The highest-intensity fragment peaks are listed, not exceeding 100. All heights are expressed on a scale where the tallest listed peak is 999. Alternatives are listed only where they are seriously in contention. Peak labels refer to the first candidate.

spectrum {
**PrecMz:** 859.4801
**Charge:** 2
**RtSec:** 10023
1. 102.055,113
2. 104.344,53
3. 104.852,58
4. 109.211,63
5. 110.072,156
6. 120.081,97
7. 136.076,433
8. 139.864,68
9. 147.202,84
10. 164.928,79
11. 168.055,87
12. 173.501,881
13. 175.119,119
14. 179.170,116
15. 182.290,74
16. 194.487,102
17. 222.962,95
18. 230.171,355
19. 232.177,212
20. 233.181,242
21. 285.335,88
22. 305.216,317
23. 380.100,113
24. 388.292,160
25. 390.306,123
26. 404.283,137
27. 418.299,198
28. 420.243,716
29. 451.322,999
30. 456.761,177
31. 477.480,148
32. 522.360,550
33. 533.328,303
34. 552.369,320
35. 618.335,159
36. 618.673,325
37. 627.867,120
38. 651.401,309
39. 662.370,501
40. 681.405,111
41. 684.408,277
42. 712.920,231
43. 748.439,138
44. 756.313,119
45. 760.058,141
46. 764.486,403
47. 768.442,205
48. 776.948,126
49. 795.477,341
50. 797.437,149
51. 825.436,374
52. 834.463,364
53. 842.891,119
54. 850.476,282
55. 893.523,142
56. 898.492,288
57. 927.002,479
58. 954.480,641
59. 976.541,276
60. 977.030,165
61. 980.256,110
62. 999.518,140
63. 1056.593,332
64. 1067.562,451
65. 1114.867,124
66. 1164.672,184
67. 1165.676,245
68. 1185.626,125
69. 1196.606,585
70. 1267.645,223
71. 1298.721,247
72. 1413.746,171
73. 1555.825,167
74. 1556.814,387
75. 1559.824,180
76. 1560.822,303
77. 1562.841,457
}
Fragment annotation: [(451.322, "y1"), (522.360, "y2"), (651.401, "y3"), (764.486, "y4"), (893.523, "y5"), (1056.593, "y6"), (1298.721, "y8"), (420.243, "b1"), (533.328, "b2"), (662.370, "b3"), (825.436, "b4"), (954.480, "b5"), (1067.562, "b6"), (1196.606, "b7"), (1267.645, "b8"), (797.437, "a4"), (850.476, "p-H2O²⁺"), (102.055, "imm. E"), (136.076, "imm. Y"), (305.216, "intact tag")]
Leading candidate: (+304.21)-DLEYELEAK(+304.21) (almost certain)
Modified residues: a TMTpro tag on the N-terminus and a TMTpro tag on K9 | Molecular formula: C65[13C]14H126N12[15N]4O25 | Error: +1.5 ppm | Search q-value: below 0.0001 | Protein match: Cingulin-like protein 1 (Cgnl1, Q6AW69) | Residues: 1040-1048 | Species: Mus musculus | Neutral mass: 1716.946 Da | Residues the ladder does not order: none

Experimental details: The sample is from Mus musculus. The digestion used trypsin. Run on Orbitrap Fusion, fragmented with HCD.